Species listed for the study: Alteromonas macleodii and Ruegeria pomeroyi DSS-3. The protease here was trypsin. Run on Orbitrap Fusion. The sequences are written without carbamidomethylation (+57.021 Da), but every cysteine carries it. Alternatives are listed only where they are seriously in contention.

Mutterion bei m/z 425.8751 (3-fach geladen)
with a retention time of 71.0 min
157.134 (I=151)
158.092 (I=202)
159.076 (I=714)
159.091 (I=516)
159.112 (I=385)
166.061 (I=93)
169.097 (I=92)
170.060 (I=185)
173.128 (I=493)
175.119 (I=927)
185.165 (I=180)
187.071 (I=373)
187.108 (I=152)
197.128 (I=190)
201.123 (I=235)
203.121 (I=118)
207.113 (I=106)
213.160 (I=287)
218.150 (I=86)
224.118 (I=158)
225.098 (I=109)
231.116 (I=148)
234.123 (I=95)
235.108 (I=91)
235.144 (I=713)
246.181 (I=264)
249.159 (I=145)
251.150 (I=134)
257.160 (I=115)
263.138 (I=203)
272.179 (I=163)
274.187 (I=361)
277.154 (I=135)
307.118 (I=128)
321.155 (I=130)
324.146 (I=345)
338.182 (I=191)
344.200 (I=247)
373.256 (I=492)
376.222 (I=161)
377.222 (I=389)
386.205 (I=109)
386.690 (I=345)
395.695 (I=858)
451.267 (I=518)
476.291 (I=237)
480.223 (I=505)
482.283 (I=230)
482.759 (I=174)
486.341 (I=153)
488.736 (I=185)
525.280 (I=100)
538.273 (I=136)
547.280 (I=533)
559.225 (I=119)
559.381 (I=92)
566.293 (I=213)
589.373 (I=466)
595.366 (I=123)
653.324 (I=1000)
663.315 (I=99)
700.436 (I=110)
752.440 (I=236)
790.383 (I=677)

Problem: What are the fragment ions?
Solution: y1 (175.119), y2 (338.182), y3 (451.267), y4 (566.293), y5 (653.324), y6 (790.383), y6++ (395.695), y7++ (488.736), b2 (187.071), y1-NH3 (158.092), y2-NH3 (321.155), y6-H2O++ (386.690), y7-NH3++ (480.223), a2 (159.076), int HS (225.098), int LY-CO (249.159), int LY (277.154), int WH (324.146), Imm-W (159.091)

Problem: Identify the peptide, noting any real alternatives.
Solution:
1) GEIWHSDLYR (confident)